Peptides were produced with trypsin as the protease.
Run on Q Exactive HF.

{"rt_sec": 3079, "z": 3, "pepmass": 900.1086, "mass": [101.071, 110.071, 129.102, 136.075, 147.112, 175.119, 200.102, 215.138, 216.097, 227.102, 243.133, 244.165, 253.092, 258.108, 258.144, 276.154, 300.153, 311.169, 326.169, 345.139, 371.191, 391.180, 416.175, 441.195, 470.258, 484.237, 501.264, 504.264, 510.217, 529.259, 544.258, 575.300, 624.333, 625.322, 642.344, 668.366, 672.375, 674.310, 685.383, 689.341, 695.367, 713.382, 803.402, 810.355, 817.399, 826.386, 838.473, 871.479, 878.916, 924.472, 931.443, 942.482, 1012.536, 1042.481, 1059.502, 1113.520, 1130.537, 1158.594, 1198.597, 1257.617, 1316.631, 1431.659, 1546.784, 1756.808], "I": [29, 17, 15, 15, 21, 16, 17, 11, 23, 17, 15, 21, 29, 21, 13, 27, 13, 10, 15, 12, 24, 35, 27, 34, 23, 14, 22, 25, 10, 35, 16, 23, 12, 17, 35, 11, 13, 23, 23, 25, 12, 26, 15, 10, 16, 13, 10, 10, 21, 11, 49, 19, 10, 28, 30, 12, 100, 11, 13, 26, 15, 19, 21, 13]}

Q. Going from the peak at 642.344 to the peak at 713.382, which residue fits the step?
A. Peak-to-peak difference 71.038; matches alanine (A), residue mass 71.037.

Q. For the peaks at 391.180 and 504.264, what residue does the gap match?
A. For a gap of 113.084, the match is leucine or isoleucine (L/I), with residue mass 113.084.

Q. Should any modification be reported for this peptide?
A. No, none.

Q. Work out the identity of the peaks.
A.
ion	m/z
y1 +K	147.112
y2 +E	276.154
y3 +D	391.180
y4 +L	504.264
y5 +A	575.300
y6 +N	689.341
y7 +Q	817.399
y8 +N	931.443
y9 +Q	1059.502
y10 +A	1130.537
y12 +SV	1316.631
y13 +D	1431.659
y16++ +PEV	878.916
b4	416.175
b5 +L	529.259
b6 +L	642.344
b7 +A	713.382
b9 +QT	942.482
y1-H2O	129.102
y2-H2O	258.144
y9-NH3	1042.481
y10-NH3	1113.520
b6-H2O	624.333
b6-NH3	625.322
b7-H2O	695.367
b9-H2O	924.472
a5	501.264
a7	685.383
int. AQ	200.102
int. EL-CO	215.138
int. SQ	216.097
int. PE	227.102
int. EL	243.133
int. QE	258.108
int. ALD	300.153
int. PEV	326.169
int. SQE	345.139
int. QEL	371.191
int. PEVD	441.195
immonium Q	101.071

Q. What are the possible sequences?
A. ASQELLAQTPEVDSVAQNQNALDEK [99%]

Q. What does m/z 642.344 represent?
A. It is b6 at m/z 642.344: the first 6 residues (ASQELL), charge 1+.

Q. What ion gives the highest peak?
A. The ion y10 gives the peak at m/z 1130.537; it corresponds to the last 10 residues (AQNQNALDEK), charge 1+.